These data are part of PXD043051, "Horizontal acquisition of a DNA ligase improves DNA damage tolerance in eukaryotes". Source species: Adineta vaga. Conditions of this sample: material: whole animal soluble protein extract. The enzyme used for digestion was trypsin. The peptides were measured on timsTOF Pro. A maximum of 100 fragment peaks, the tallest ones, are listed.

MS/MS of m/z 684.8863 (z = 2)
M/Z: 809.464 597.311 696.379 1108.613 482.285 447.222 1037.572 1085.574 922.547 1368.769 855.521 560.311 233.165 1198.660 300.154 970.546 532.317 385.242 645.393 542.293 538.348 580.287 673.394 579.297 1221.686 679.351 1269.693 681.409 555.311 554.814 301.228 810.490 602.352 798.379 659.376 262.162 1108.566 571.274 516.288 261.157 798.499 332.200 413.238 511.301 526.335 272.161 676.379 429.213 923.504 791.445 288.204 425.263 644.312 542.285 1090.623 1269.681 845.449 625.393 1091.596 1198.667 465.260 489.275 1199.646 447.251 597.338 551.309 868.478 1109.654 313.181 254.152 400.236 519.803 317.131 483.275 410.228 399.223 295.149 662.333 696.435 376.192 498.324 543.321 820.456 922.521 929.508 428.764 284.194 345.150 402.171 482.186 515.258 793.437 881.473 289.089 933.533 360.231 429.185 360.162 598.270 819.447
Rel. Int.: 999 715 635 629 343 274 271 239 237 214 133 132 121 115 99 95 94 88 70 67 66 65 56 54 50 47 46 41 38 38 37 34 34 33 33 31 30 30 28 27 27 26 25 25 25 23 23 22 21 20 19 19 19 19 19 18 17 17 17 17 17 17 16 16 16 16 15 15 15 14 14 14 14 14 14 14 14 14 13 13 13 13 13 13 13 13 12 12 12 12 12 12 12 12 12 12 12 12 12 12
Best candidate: VAIDDGLFIHIR [90%]
PTMs: none
Molecular formula: C63H101N17O17
Theoretical neutral mass: 1367.7561 Da
Precursor mass error: +1.4 ppm
Bonds covered: 9 of 11
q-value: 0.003
Source protein: Uncharacterized protein (EDS130_LOCUS14547, A0A813V974)
Observed mass: 1367.758 Da
Order not fixed by the main ion series: L7-F8, I11-R12
Assignments:
| m/z | ion |
|---|---|
| 1085.574 | y9 |
| 1368.769 | precursor |
| 855.521 | y7 |
| 1198.660 | y10 |
| 970.546 | y8 |
| 538.348 | y4 |
| 1269.693 | y11 |
| 571.274 | b6 |
| 798.499 | y6 |
| 676.379 | precursor-NH3++ |
| 288.204 | y2 |
| 425.263 | y3 |
| 399.223 | b4 |
| 284.194 | b3 |